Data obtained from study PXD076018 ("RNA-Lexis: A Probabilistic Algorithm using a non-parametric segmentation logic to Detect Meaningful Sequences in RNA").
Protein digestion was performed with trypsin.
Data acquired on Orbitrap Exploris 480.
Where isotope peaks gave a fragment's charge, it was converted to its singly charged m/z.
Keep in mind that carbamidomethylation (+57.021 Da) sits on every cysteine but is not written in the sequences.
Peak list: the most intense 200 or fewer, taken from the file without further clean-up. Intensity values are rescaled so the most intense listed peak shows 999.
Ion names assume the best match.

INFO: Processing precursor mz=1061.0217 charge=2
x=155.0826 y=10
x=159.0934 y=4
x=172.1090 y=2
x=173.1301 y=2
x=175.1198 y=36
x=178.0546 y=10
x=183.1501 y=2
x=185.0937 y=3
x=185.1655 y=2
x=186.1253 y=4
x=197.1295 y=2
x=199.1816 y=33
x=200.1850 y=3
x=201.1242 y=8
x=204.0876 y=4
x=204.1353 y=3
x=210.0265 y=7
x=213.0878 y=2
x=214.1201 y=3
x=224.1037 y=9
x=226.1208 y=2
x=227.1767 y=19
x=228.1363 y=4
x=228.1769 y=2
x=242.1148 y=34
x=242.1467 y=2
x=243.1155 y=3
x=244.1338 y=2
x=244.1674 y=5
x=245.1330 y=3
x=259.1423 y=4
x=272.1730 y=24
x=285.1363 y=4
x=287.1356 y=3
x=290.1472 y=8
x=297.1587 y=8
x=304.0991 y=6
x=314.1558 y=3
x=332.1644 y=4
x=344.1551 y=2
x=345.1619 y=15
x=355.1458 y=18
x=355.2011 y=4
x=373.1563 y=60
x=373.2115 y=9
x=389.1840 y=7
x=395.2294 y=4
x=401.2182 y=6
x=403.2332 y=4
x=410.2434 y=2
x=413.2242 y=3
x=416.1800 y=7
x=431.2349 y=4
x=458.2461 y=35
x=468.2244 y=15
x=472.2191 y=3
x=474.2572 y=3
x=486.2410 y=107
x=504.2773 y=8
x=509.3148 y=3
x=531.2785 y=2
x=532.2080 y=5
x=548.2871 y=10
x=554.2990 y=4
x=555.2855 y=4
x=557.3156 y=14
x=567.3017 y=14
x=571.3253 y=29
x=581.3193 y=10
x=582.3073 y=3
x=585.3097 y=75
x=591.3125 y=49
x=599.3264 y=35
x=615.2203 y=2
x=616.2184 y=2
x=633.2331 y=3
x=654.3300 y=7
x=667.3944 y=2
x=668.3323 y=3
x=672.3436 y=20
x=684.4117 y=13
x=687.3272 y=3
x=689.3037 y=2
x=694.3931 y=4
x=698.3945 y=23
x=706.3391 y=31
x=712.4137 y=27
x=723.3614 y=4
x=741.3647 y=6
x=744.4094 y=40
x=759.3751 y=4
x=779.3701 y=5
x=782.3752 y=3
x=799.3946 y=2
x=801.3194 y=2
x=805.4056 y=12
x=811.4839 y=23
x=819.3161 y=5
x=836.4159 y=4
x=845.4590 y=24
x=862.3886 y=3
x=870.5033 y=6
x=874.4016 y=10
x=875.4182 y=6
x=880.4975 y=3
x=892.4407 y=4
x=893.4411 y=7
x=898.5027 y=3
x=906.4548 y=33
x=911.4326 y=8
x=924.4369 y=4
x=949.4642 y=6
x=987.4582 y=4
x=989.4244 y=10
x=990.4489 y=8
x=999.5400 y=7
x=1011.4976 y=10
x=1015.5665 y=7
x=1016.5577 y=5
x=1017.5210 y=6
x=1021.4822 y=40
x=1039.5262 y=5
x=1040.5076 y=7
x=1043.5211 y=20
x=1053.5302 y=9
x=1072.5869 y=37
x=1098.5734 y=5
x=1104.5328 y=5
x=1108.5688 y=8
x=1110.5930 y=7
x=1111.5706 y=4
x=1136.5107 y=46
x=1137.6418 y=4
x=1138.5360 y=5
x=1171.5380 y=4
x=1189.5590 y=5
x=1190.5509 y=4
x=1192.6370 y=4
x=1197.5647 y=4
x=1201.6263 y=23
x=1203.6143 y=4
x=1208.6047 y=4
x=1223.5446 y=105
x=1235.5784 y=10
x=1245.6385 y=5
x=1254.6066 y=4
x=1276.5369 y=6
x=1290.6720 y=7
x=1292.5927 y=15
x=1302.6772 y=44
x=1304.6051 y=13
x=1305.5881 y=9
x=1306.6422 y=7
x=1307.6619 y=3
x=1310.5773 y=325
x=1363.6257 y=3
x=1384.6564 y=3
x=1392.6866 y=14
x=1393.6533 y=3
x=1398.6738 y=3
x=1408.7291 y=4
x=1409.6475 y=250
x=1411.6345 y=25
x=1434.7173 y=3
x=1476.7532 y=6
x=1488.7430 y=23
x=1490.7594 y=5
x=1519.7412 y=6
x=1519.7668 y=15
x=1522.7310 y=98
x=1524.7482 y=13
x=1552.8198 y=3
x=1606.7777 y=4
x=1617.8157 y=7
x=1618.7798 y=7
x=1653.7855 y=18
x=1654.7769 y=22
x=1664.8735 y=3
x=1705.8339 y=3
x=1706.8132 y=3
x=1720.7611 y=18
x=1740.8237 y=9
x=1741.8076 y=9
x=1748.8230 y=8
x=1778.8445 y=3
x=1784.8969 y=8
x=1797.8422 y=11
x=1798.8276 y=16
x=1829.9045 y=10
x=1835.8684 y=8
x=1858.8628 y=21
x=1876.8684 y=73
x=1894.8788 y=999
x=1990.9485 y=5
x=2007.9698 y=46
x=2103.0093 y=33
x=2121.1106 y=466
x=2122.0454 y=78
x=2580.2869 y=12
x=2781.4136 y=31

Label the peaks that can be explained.
y1+ 175.1198 | y2+ 290.1472 | y3+ 403.2332 | y4+ 504.2773 | y5+ 591.3125 | y6+ 706.3391 | y7+ 805.4056 | y8+ 906.4548 | y9+ 1021.4822 | y10+ 1136.5107 | y11+ 1223.5446 | y12+ 1310.5773 | y13+ 1409.6475 | y14+ 1522.7310 | y15+ 1653.7855 | y17+ 1797.8422 | y18+ 1894.8788 | y19+ 2007.9698 | b2+ 227.1767 | b6+ 599.3264 | b7+ 712.4137 | b8+ 811.4839 | b9+ 898.5027 | y16-NH3++ 862.3886 | y18-H2O+ 1876.8684 | y19-NH3+ 1990.9485 | b6-H2O+ 581.3193 | b7-H2O+ 694.3931 | b9-H2O+ 880.4975 | a2+ 199.1816 | a7+ 684.4117 | int PG 155.0826 | int TV-CO 173.1301 | int TV 201.1242 | int PGS-H2O 224.1037 | int PGS 242.1148 | int MI 245.1330 | int SMI-H2O 314.1558 | int SMI 332.1644 | int LPGS 355.2011 | int PGSM 373.1563 | int GSMI 389.1840 | int SMIV 431.2349 | int PGSMI 486.2410 | int PGSMIV 585.3097 | a2+ 13C 200.1850 | int PGS 13C 243.1155 | y15+ 13C 1654.7769

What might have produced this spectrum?
ILPGSMIVSSDDTVDSTIDR
Posterior probability: 99%
Close rivals: none in contention

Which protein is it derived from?
Lariat debranching enzyme (DBR1, Q9UK59), residues 470 to 489.